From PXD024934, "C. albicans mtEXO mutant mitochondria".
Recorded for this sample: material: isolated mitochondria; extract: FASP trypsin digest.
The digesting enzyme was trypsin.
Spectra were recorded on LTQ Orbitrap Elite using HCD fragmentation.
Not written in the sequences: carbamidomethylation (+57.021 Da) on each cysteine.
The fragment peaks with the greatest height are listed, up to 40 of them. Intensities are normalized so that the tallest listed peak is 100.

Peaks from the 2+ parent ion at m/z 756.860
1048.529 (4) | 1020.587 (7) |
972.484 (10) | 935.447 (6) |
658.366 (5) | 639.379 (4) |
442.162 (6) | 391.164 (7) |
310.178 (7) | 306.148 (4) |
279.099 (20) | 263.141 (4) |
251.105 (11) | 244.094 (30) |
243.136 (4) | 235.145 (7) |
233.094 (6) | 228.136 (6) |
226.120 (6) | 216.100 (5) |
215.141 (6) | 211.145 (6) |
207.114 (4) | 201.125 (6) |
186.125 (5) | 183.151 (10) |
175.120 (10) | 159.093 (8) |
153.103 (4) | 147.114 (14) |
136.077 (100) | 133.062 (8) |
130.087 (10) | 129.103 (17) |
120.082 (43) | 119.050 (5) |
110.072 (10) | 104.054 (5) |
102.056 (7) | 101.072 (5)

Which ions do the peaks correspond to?
m/z 120.082: Imm-F
m/z 129.103: y1-H2O
m/z 130.087: y1-NH3
m/z 136.077: Imm-Y
m/z 147.114: y1
m/z 159.093: Imm-W
m/z 215.141: internal TL
m/z 235.145: internal YV-CO
m/z 251.105: a2
m/z 263.141: internal YV
m/z 279.099: b2
m/z 310.178: y2
m/z 442.162: b3
m/z 972.484: y7

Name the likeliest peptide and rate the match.
YDYVFDWTLYK, firm

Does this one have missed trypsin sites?
None.

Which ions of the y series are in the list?
y1, y2 and y7.